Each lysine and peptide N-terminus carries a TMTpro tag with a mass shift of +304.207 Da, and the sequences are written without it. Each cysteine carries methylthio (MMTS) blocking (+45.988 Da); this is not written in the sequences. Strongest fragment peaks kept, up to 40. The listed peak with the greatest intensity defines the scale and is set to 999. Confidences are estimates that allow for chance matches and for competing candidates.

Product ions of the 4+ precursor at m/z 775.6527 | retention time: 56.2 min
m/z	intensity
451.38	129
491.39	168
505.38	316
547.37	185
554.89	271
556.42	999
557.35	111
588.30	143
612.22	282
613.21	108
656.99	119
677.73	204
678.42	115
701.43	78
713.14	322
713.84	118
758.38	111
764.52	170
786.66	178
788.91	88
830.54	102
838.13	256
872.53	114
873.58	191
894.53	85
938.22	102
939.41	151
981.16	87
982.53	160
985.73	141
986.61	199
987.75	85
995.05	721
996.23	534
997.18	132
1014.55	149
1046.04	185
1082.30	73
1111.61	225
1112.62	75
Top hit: GPAVEGGHVN(+0.98)MAFSQSNPPSELHK, probability 0.95
PTMs: deamidation on N10 | Calculated monoisotopic mass: 3098.5741 Da | Error: +2.5 ppm | Cleavages seen: 15 of 23
Peak identities:
y1 451.38
b8++ 505.38
b9++ 554.89
y7++ 556.42
y2 588.30
y9++ 656.99
b11++ 677.73
y3 701.43
b12++ 713.14
b5 758.38
y11++ 764.52
y4 or b14++ 830.54
y12++ 838.13
b7 872.53
y13++ 873.58
b15++ 894.53
b16++ 938.22
y14++ 939.41
b17++ 995.05
y6 1014.55
y16++ 1046.04
y7 1111.61
y7 13C 1112.62

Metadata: The sample material stems from Homo sapiens. Streptavidin pull-down of biotinylated proteins, on-bead LysC/trypsin digestion, TMTpro 16-plex labelling, high-pH reversed-phase fractionation into 5 fractions; nanoLC C18 on Orbitrap Fusion Lumos, SPS-MS3 reporter quantitation. The proteins had been digested by trypsin. The spectra come from Orbitrap Fusion Lumos, and fragmentation was by CID. Fragment m/z values are accurate only to about 0.5.